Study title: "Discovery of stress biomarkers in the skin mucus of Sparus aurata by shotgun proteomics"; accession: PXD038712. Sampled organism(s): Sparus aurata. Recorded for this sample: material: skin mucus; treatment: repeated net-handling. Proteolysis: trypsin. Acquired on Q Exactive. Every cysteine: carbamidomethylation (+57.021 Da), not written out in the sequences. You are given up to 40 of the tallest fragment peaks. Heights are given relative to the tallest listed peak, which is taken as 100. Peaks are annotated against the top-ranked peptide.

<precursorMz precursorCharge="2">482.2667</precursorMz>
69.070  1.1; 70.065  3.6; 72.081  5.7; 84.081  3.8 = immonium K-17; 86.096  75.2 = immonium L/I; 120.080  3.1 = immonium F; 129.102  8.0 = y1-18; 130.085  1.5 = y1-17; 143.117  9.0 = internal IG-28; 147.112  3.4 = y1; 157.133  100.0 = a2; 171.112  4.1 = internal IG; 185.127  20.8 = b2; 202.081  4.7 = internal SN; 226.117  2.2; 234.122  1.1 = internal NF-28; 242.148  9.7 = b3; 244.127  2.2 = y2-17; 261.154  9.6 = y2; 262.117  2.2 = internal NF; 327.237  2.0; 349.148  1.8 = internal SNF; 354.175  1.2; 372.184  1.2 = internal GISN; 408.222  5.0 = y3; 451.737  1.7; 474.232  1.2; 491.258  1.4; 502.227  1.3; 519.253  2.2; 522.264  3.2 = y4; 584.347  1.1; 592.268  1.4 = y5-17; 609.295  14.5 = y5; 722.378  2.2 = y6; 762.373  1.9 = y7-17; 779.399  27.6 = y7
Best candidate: AIGISNFNK, 0.99
Elemental formula: C43H70N12O13 | Mass error: +0.3 ppm | Matched intensity: 93% | Protein's organism: Sparus aurata | Neutral mass: 962.519 Da